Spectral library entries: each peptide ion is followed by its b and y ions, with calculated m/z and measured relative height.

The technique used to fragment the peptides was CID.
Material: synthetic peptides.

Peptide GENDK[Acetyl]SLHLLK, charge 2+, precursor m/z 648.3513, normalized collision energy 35
187.071 2 b2
260.197 16 y2
301.114 5 b3
373.281 20 y3
416.141 12 b4
440.784 7 y7^2
462.215 1 b8^2
498.298 6 y8^2
510.340 57 y4
518.757 5 b9^2
555.319 100 y9^2
575.299 5 b10^2
586.247 11 b5
619.841 15 y10^2
623.424 19 y5
673.279 5 b6
710.456 53 y6
786.363 8 b7
880.561 43 y7
923.422 36 b8
995.588 22 y8
1036.506 43 b9
1109.631 11 y9
1149.590 65 b10

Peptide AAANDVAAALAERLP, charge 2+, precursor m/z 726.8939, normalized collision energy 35
229.155 2 y2
385.256 5 y3
443.188 1 b5
514.298 8 y4
542.257 4 b6
563.317 2 y11^2
585.336 11 y5
613.294 100 b7
620.338 2 y12^2
655.857 24 y13^2
669.362 78 b14^2
684.331 3 b8
691.375 1 y14^2
698.420 9 y6
755.368 3 b9
769.457 4 y7
840.494 5 y8
868.452 8 b10
911.531 5 y9
939.489 5 b11
1010.599 2 y10
1068.532 5 b12
1224.633 11 b13
1337.717 15 b14

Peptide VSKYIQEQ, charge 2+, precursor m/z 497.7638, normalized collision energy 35
147.076 18 y1
187.108 14 b2
276.119 25 y2
296.179 1 b5^2
315.203 25 b3
360.208 5 b6^2
404.178 63 y3
424.729 31 b7^2
448.230 5 y7^2
478.266 38 b4
517.262 14 y4
591.350 100 b5
680.325 70 y5
719.409 83 b6
808.420 59 y6
848.451 81 b7
895.452 31 y7

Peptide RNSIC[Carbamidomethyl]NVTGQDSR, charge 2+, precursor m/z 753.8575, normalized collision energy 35
262.151 40 y2
271.151 2 b2
358.183 1 b3
471.267 3 b4
473.232 2 b8^2
518.727 3 y9^2
562.258 3 y5
575.269 1 y10^2
631.298 4 b5
663.306 4 y6
666.802 1 b12^2
745.341 75 b6
762.374 1 y7
844.409 6 b7
876.417 2 y8
945.457 6 b8
1002.479 2 b9
1036.448 4 y9
1130.537 4 b10
1149.532 2 y10
1236.564 1 y11
1245.564 100 b11
1332.596 4 b12
1350.607 5 y12

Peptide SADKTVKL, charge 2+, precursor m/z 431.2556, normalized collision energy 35
132.102 13 y1
159.076 46 b2
260.197 36 y2
274.103 21 b3
294.708 7 y5^2
301.661 3 b6^2
352.221 39 y6^2
359.265 11 y3
365.708 31 b7^2
387.740 33 y7^2
402.198 17 b4
460.313 27 y4
503.246 11 b5
588.408 30 y5
602.314 100 b6
703.435 69 y6
730.409 31 b7
774.472 1 y7

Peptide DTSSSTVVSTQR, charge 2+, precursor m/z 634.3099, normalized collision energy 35
217.082 3 b2
303.178 7 y2
304.114 1 b3
391.146 3 b4
404.225 27 y3
478.178 3 b5
491.257 100 y4
526.273 9 y10^2
579.226 7 b6
590.326 99 y5
678.294 29 b7
689.394 26 y6
777.362 46 b8
790.442 21 y7
864.395 14 b9
877.474 16 y8
964.506 9 y9
965.442 6 b10
1051.538 7 y10
1093.501 3 b11

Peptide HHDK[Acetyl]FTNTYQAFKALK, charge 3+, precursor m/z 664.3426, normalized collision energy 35
230.168 2 y4^2
260.197 8 y2
275.125 27 b2
280.632 7 b4^2
303.702 8 y5^2
331.234 15 y3
339.221 7 y6^2
354.167 5 b5^2
390.152 7 b3
403.250 8 y7^2
404.690 9 b6^2
459.329 12 y4
461.712 11 b7^2
484.782 25 y8^2
512.236 60 b8^2
535.306 15 y9^2
560.258 21 b4
592.327 26 y10^2
593.767 38 b9^2
606.397 36 y5
642.851 49 y11^2
657.797 29 b10^2
677.434 54 y6
693.315 36 b11^2
707.326 19 b5
716.385 26 y12^2
766.849 18 b12^2
801.438 21 y13^2
805.493 69 y7
808.374 14 b6
830.897 18 b13^2
858.951 100 y14^2
866.416 51 b14^2
922.417 55 b7
927.481 48 y15^2
968.556 34 y8
1023.464 19 b8
1069.604 15 y9
1183.647 5 y10
1186.528 8 b9
1284.695 4 y11
1314.586 1 b10
1385.623 1 b11
1431.763 2 y12
1532.692 1 b12

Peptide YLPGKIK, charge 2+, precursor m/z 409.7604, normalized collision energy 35
271.687 19 y5^2
277.155 39 b2
445.313 1 y4
542.366 100 y5

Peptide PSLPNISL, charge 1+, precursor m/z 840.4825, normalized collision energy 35
298.176 1 b3
395.229 4 b4
446.261 1 y4
509.272 7 b5
543.314 100 y5
622.356 71 b6
656.398 26 y6
709.388 23 b7

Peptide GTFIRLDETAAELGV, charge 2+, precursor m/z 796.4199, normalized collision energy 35
288.192 7 y3
417.234 6 y4
488.271 6 y5
552.788 3 b10^2
559.309 4 y6
575.330 4 b5
587.309 4 y11^2
588.306 8 b11^2
643.851 24 y12^2
652.828 100 b12^2
660.356 8 y7
688.414 7 b6
709.370 96 b13^2
717.385 2 y13^2
737.880 77 b14^2
767.909 4 y14^2
803.441 6 b7
904.426 2 y9
932.484 16 b8
1017.510 2 y10
1033.531 10 b9
1104.568 23 b10
1173.611 2 y11
1175.605 23 b11
1286.695 2 y12
1304.648 35 b12
1417.732 1 b13

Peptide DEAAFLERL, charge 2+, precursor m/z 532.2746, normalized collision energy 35
245.077 17 b2
288.203 16 y2
316.114 17 b3
339.203 1 y5^2
374.721 2 y6^2
387.151 30 b4
410.240 4 y7^2
417.246 37 y3
466.727 100 b8^2
474.761 2 y8^2
647.304 14 b6
677.398 60 y5
748.435 19 y6
776.346 6 b7
819.472 21 y7
932.447 9 b8

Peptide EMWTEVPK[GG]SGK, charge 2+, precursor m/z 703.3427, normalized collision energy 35
261.090 3 b2
291.166 4 y3
447.170 4 b3
480.261 1 y8^2
533.304 2 y4
548.217 3 b4
573.301 26 y9^2
630.357 100 y5
638.821 4 y10^2
677.260 11 b5
729.425 29 y6
776.328 20 b6
858.468 16 y7
959.516 20 y8
1115.519 2 b8
1145.595 5 y9
1202.551 1 b9